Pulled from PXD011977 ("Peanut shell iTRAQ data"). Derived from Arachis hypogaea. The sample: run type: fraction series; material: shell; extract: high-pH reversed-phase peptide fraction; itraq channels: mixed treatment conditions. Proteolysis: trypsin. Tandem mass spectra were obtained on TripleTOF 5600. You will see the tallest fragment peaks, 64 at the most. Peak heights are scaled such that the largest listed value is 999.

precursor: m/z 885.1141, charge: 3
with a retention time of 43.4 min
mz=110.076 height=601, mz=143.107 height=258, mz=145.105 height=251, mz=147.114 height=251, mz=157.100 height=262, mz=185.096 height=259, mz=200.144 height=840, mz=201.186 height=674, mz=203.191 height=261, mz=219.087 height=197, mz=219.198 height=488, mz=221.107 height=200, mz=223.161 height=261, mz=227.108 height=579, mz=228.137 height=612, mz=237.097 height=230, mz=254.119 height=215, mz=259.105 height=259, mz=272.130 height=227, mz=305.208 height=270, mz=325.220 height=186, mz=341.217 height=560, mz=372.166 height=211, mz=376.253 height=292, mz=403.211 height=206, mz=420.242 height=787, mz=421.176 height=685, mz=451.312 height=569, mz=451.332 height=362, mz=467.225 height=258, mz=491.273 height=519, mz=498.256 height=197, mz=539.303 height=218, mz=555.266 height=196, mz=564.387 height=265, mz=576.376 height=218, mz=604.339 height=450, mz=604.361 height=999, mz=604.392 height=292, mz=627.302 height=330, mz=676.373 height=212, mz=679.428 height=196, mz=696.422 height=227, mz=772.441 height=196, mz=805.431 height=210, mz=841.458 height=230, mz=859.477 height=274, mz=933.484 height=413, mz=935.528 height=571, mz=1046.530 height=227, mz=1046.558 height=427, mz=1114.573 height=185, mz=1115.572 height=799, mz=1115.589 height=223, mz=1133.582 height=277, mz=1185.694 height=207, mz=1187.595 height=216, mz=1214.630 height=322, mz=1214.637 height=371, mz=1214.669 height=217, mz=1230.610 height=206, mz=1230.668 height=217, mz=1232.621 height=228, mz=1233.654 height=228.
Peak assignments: {"y4": 421.176, "b1 +[iTRAQ8plex]-A": 376.253, "b2 +Y": 539.303, "b3 +H": 676.373, "b4++ +E": 403.211, "b5 +Q": 933.484, "b6 +L": 1046.558, "b7 +S": 1133.582, "b7-H2O": 1115.572, "b8-H2O": 1214.637}
First choice: [iTRAQ8plex]-AYHEQLSVPEITNAVFEPSSM
Match confidence: high, 85%
Theoretical neutral mass: 2652.3048 Da | Matched intensity: 18% | Cleavages seen: 8 of 20 | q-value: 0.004 | Source protein: Tubulin alpha chain (Ahy_B10g106512, A0A444XB67) | Protein positions: 281-301 | Residues the ladder does not order: V8-E17, P18-M21